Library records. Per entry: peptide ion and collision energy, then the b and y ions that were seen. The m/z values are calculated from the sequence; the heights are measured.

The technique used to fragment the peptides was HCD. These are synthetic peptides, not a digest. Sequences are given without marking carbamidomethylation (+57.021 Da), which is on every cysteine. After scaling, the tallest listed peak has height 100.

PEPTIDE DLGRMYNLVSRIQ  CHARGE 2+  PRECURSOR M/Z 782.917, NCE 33
[147.076,13%] (y1)
[229.118,6%] (b2)
[260.160,7%] (y2)
[286.140,2%] (b3)
[416.262,2%] (y3)
[425.697,2%] (b7 2+)
[442.241,6%] (b4)
[482.239,3%] (b8 2+)
[503.294,7%] (y4)
[531.774,1%] (b9 2+)
[573.281,1%] (b5)
[575.290,1%] (b10 2+)
[602.362,6%] (y5)
[640.351,1%] (y10 2+)
[653.340,27%] (b11 2+)
[668.861,4%] (y11 2+)
[709.882,7%] (b12 2+)
[715.446,4%] (y6)
[725.403,100%] (y12 2+)
[736.345,2%] (b6)
[829.489,6%] (y7)
[850.388,3%] (b7)
[963.472,5%] (b8)
[992.552,6%] (y8)
[1062.540,5%] (b9)
[1123.593,7%] (y9)
[1149.572,1%] (b10)

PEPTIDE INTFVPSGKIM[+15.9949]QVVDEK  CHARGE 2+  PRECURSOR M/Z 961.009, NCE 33
[147.113,10%] (y1)
[228.134,46%] (b2)
[276.155,22%] (y2)
[329.182,77%] (b3)
[391.182,20%] (y3)
[476.250,20%] (b4)
[490.251,14%] (y4)
[529.306,6%] (b10 2+)
[575.319,10%] (b5)
[581.810,4%] (y10 2+)
[589.319,8%] (y5)
[625.326,6%] (y11 2+)
[673.853,35%] (y12 2+)
[717.378,7%] (y6)
[723.387,5%] (y13 2+)
[864.413,9%] (y7)
[977.497,6%] (y8)
[1105.592,3%] (y9)
[1162.614,5%] (y10)
[1249.646,8%] (y11)
[1346.698,100%] (y12)
[1445.767,8%] (y13)

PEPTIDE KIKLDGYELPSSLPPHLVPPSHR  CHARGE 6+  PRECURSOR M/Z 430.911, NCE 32
[156.593,2%] (y2 2+)
[175.119,31%] (y1)
[242.186,7%] (b2)
[248.635,6%] (y4 2+)
[297.161,46%] (y5 2+)
[312.178,10%] (y2)
[328.211,1%] (b6 2+)
[370.281,3%] (b3)
[379.549,3%] (y10 3+)
[399.210,17%] (y3)
[409.742,8%] (b7 2+)
[446.254,6%] (y12 3+)
[471.767,17%] (y8 2+)
[474.263,18%] (b8 2+)
[475.265,5%] (y13 3+)
[483.365,2%] (b4)
[496.263,39%] (y4)
[507.616,1%] (y14 3+)
[520.293,13%] (y9 2+)
[530.805,7%] (b9 2+)
[568.820,69%] (y10 2+)
[593.315,100%] (y5)
[598.392,6%] (b5)
[625.362,2%] (y11 2+)
[655.414,3%] (b6)
[668.878,1%] (y12 2+)
[692.384,25%] (y6)
[712.394,2%] (y13 2+)
[805.468,15%] (y7)
[818.477,7%] (b7)
[942.527,4%] (y8)
[947.520,10%] (b8)
[1039.580,7%] (y9)
[1136.632,1%] (y10)

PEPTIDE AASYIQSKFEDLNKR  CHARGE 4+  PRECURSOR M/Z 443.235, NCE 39
[143.081,66%] (b2)
[175.119,100%] (y1)
[209.132,3%] (y3 2+)
[230.114,5%] (b3)
[265.674,10%] (y4 2+)
[303.214,23%] (y2)
[323.188,5%] (y5 2+)
[387.709,3%] (y6 2+)
[417.257,36%] (y3)
[461.243,10%] (y7 2+)
[525.291,14%] (y8 2+)
[530.341,65%] (y4)
[568.807,17%] (y9 2+)
[632.836,7%] (y10 2+)
[645.368,40%] (y5)
[689.378,7%] (y11 2+)
[770.910,1%] (y12 2+)
[774.410,47%] (y6)
[921.479,76%] (y7)
[1049.574,17%] (y8)
[1136.606,33%] (y9)
[1264.664,4%] (y10)
[1377.749,1%] (y11)

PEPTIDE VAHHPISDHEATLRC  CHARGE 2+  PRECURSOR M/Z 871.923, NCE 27
[308.172,37%] (b3)
[445.231,54%] (b4)
[620.318,7%] (y5)
[649.812,6%] (y11 2+)
[718.341,32%] (y12 2+)
[782.903,5%] (b14 2+)
[786.870,24%] (y13 2+)
[857.426,10%] (b8)
[886.420,21%] (y7)
[1088.479,7%] (y9)
[1123.528,5%] (b10)
[1298.616,100%] (y11)
[1435.675,10%] (y12)

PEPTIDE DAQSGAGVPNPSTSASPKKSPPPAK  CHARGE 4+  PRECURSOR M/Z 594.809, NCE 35
[147.113,31%] (y1)
[187.071,15%] (b2)
[218.150,4%] (y2)
[315.130,8%] (b3)
[315.203,6%] (y3)
[402.162,4%] (b4)
[412.255,9%] (y4)
[475.295,4%] (y9 2+)
[493.944,6%] (y15 3+)
[509.308,21%] (y5)
[554.330,5%] (y11 2+)
[564.309,12%] (y17 3+)
[587.242,11%] (b7)
[596.340,10%] (y6)
[597.846,9%] (y12 2+)
[648.370,15%] (y13 2+)
[691.886,11%] (y14 2+)
[740.412,100%] (y15 2+)
[797.433,15%] (y16 2+)
[845.960,26%] (y17 2+)
[949.583,9%] (y9)